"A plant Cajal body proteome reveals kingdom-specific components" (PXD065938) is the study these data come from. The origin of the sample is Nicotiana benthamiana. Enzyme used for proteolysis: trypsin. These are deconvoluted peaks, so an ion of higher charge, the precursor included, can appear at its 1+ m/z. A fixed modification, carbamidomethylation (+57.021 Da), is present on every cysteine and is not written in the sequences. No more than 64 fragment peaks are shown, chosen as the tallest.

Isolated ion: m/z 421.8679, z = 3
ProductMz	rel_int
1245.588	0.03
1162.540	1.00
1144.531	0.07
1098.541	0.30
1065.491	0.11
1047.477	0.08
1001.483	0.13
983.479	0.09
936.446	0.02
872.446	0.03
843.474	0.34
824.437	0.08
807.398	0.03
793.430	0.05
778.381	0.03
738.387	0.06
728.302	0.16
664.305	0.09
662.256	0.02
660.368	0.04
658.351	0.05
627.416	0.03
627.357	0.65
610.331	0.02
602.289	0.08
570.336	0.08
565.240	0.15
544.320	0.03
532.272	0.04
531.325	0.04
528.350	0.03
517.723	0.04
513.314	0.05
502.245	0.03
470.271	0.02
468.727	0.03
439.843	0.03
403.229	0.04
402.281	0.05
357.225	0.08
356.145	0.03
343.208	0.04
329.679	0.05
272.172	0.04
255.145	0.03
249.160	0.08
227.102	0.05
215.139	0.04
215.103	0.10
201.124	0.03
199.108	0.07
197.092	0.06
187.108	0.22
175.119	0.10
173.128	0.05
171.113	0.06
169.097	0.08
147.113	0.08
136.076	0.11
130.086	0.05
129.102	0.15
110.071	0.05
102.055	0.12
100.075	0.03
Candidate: TPEEM(+15.99)EEVRK (almost certain, 99%)
Mods: oxidation on M5
Elemental formula: C51H86N14O21S
Matched intensity: 42%
Backbone bonds with an ion: 8 of 9
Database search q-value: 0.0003
Fragment assignments:
147.113,y1
402.281,y3
531.325,y4
660.368,y5
807.398,y6
936.446,y7
468.727,y7^2
1065.491,y8
1162.540,y9
199.108,b2
129.102,y1-H2O
130.086,y1-NH3
513.314,y4-H2O
872.446,y7-CH4SO
1001.483,y8-CH4SO
1047.477,y8-H2O
1098.541,y9-CH4SO
1144.531,y9-H2O
171.113,a2
356.145,int PEE
102.055,immonium E